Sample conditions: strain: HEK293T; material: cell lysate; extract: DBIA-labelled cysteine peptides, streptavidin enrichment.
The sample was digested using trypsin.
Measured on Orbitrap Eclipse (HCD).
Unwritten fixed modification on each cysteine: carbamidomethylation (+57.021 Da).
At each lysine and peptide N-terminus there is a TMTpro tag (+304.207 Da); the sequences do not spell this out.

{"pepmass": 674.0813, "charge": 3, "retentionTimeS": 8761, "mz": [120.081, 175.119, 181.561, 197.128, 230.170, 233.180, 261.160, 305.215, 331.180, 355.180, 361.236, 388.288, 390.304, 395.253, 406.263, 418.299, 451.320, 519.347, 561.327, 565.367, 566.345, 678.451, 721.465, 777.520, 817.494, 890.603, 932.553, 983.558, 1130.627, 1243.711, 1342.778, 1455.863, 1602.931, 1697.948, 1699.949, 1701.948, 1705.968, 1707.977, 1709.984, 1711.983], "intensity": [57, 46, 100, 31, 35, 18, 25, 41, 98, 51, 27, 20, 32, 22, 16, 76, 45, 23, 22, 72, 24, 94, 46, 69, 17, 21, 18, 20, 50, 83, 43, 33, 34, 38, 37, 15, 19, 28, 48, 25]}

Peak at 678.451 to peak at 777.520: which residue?
Spacing 99.069 -> valine (V), residue mass 99.068.

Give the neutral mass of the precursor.
Neutral mass: 2019.222 Da; formula: (m/z − 1.00728) × 3.

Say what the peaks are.
175.119  y1 +R
721.465  y3 +NK
361.236  y3^2
983.558  y5 +FD
1130.627  y6 +F
1243.711  y7 +L
1342.778  y8 +V
1455.863  y9 +L
1602.931  y10 +F
418.299  b1 +L
565.367  b2 +F
678.451  b3 +L
777.520  b4 +V
890.603  b5 +L
390.304  a1
261.160  int FL
120.081  F immonium
305.215  cleaved tag

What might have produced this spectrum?
LFLVLFFDNKR
Confidence: near certain
Other contenders: -

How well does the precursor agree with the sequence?
Expected m/z 674.0795; deviation +2.7 ppm.

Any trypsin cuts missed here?
Yes, 1; the enzyme did not cut after K10.

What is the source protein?
Bromodomain and PHD finger-containing protein 3 (BRPF3, Q9ULD4), residues 1133 to 1143; number of other genes with the same peptide: 1.